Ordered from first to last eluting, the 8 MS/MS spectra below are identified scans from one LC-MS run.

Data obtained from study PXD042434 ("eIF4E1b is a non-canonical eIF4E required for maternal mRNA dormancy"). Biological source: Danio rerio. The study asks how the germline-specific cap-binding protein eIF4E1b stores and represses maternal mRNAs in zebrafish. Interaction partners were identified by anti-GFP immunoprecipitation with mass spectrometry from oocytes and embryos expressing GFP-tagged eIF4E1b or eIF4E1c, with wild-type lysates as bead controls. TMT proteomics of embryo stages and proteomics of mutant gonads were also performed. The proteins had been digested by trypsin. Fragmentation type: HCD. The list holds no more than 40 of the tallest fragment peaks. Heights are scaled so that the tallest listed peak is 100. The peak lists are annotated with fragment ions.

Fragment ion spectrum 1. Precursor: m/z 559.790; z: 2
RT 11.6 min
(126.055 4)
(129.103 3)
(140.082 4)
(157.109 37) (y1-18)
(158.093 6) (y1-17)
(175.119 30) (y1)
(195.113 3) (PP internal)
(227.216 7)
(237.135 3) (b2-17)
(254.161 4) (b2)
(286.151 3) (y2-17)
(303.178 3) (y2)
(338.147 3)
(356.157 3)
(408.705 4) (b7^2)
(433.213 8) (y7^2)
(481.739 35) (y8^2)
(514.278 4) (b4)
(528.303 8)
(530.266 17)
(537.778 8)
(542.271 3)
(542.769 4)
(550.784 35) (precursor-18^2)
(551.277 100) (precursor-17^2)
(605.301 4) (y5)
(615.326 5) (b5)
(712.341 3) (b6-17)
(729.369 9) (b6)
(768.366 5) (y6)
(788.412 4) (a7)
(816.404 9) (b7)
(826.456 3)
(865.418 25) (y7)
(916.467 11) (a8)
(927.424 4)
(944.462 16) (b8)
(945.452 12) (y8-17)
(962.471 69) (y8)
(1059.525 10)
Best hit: RPPYTNSQR
Est. probability: 0.99
Matched intensity: 85%

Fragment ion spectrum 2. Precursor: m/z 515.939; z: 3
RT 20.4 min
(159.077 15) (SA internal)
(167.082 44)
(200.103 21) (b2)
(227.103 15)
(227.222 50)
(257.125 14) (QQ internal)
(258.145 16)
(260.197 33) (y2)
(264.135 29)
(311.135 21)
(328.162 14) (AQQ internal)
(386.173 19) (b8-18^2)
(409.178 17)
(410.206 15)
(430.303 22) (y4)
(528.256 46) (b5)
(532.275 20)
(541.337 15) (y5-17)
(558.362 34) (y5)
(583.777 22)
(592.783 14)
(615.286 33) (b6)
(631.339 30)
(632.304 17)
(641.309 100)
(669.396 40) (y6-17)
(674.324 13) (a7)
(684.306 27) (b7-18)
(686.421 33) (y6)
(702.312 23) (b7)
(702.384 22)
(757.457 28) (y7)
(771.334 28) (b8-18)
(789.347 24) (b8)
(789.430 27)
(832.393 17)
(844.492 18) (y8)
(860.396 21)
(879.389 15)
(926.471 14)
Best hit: AQRGDSSSAQQAVLK
Est. probability: 0.99
Matched intensity: 49%

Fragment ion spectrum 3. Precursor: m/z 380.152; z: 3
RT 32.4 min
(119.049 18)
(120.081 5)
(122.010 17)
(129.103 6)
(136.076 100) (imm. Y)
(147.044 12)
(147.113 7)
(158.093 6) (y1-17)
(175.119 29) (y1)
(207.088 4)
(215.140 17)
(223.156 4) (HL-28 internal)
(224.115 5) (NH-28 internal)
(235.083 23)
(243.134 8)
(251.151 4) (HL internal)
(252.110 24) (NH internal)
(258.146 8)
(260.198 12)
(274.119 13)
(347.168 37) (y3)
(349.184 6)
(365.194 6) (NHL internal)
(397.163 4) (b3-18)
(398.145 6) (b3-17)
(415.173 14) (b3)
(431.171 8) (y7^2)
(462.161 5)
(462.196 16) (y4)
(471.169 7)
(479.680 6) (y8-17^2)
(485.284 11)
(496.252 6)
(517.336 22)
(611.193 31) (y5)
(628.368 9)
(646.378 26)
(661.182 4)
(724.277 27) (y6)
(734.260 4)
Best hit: YNHLC[+45.9877]DGDR
Est. probability: 0.90

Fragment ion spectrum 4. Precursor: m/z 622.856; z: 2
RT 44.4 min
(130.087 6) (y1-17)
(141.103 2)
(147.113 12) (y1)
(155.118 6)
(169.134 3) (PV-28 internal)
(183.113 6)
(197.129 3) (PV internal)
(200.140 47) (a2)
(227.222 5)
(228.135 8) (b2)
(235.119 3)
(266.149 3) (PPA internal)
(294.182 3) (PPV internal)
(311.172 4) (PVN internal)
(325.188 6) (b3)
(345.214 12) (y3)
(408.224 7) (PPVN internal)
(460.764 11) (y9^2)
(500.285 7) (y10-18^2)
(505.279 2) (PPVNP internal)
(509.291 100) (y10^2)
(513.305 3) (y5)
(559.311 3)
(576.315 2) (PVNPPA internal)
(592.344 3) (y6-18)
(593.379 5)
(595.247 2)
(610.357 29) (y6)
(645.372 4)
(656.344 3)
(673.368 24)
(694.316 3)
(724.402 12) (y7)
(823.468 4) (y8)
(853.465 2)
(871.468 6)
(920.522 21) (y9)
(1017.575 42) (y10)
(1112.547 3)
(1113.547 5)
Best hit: NLPPVNPPAPTK
Est. probability: 0.99
Matched intensity: 81%

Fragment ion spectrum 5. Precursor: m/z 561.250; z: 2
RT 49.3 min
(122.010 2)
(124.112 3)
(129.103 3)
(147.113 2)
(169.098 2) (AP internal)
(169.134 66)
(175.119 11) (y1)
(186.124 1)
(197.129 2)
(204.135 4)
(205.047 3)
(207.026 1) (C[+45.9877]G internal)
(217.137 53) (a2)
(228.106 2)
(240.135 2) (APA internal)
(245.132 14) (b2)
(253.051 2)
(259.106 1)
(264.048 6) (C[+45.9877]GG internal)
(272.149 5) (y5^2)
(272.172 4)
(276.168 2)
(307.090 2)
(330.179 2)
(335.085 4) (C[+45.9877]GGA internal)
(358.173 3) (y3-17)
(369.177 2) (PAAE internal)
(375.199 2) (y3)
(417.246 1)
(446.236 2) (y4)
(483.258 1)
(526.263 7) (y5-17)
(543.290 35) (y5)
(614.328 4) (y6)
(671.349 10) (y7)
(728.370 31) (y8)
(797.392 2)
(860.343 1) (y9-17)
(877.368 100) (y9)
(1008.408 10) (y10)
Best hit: LMC[+45.9877]GGAPAAER
Est. probability: 0.90

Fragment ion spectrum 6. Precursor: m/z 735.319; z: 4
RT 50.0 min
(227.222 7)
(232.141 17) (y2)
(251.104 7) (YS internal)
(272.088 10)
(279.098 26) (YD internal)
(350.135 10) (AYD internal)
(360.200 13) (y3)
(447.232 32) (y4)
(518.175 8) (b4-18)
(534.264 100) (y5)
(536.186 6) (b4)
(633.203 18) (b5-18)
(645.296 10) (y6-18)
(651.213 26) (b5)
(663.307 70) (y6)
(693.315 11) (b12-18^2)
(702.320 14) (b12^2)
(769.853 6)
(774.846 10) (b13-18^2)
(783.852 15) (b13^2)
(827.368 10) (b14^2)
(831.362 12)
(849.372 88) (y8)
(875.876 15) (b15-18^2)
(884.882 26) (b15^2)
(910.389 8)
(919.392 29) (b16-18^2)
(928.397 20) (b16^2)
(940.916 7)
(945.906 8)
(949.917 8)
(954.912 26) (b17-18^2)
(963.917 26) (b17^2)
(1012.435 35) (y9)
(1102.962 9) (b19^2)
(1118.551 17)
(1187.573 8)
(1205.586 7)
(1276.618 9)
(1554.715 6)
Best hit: EC[+45.9877]KEDPVTRPTTYSDSAYDAESSQGR
Est. probability: 0.90

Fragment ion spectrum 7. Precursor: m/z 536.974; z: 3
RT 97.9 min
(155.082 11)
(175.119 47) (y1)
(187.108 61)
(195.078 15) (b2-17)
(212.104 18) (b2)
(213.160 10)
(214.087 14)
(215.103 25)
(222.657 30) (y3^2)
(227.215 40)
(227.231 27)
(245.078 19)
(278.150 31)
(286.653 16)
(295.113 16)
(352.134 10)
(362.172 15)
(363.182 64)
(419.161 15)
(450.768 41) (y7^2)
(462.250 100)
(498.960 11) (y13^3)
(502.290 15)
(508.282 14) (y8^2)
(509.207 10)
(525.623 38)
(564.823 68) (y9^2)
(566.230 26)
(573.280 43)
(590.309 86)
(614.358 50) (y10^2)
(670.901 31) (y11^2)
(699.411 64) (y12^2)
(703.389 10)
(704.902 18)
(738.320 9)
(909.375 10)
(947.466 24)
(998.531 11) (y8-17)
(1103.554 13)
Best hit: NPGLVLDIVEDIRR
Est. probability: 0.99
Matched intensity: 34%

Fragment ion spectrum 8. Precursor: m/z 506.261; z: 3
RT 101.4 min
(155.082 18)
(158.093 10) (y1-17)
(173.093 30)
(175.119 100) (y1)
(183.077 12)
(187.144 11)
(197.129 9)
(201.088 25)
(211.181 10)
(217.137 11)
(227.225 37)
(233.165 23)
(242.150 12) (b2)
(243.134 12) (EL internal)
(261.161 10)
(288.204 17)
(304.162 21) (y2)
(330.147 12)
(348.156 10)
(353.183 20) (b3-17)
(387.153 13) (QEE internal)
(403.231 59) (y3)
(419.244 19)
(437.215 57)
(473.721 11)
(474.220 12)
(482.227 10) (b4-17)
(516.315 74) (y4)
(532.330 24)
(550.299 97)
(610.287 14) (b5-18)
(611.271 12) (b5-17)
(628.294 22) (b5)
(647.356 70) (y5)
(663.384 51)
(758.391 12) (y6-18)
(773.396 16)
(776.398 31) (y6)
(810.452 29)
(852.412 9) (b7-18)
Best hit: QLQEELEMLVER
Est. probability: 0.99
Matched intensity: 48%
Probable co-eluting peptide: EAFLLFDR (2+, m/z 505.77): 201.09: b2; 348.16: b3; 437.22: y3; 550.30: y4; 663.38: y5; 810.45: y6